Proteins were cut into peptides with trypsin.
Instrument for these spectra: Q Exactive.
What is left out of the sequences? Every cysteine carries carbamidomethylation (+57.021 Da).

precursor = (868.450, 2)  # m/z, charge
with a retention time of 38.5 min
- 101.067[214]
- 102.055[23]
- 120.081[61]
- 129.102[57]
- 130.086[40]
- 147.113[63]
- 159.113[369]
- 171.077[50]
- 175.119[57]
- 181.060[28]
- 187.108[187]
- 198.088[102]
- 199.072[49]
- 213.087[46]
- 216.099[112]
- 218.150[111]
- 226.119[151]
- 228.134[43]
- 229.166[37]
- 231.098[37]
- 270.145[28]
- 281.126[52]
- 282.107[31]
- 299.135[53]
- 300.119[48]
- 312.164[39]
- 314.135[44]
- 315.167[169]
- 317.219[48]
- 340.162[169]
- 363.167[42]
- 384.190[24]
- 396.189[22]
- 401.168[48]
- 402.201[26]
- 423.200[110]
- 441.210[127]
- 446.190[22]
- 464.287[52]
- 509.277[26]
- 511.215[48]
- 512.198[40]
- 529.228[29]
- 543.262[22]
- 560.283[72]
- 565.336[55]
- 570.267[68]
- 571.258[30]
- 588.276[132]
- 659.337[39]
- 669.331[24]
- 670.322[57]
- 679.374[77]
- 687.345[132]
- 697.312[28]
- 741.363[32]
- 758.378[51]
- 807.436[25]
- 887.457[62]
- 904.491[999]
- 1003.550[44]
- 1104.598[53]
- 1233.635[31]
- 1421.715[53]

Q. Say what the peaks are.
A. 102.055 (imm(E)), 120.081 (imm(F)), 129.102 (y1-18), 130.086 (y1-17), 147.113 (y1), 159.113 (a2), 187.108 (b2), 198.088 (int QS-18), 213.087 (int TE-18), 216.099 (int QS), 218.150 (y2), 226.119 (int PQ), 228.134 (int VQ), 231.098 (int TE), 315.167 (b3), 317.219 (y3), 340.162 (int PQN), 363.167 (int NTF), 384.190 (b4-18), 402.201 (b4), 441.210 (int PQNT), 446.190 (int QSTE), 464.287 (y4), 565.336 (y5), 588.276 (int PQNTF), 659.337 (y12-17^2), 679.374 (y6), 687.345 (int PQNTFV), 807.436 (y7), 887.457 (y8-17), 904.491 (y8), 1003.550 (y9), 1104.598 (y10), 1233.635 (y11), 1421.715 (y13)

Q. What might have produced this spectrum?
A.
1. SVQSTETVPQNTFVAK, very strong

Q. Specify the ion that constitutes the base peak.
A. m/z 904.491 is y8: the last 8 residues (PQNTFVAK), charge 1+.

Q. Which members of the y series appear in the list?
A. y1, y2, y3, y4, y5, y6, y7, y8, y9, y10, y11 and y13.

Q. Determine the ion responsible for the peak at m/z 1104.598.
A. The identity of the m/z 1104.598 peak is y10: the last 10 residues (TVPQNTFVAK), charge 1+.